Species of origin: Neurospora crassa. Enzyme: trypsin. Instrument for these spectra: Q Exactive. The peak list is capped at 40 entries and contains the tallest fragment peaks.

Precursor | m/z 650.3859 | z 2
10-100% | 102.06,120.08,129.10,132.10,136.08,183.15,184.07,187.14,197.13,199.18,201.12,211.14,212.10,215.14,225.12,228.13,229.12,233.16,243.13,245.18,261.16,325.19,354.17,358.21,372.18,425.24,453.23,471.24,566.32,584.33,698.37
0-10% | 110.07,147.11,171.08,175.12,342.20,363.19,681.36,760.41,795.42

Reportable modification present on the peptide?
The answer is no.

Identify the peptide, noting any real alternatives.
EIEVINPLFLL - 99%

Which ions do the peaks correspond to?
132.10 → y1
245.18 → y2
243.13 → b2
372.18 → b3
471.24 → b4
584.33 → b5
698.37 → b6
795.42 → b7
225.12 → b2-18
354.17 → b3-18
453.23 → b4-18
566.32 → b5-18
102.06 → a1
215.14 → a2
183.15 → internal PL-28
201.12 → internal EV-28
211.14 → internal PL
212.10 → internal NP
228.13 → internal IN
229.12 → internal EV
233.16 → internal LF-28
261.16 → internal LF
325.19 → internal INP
358.21 → internal PLF
120.08 → Imm-F

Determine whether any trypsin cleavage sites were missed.
No missed cleavages.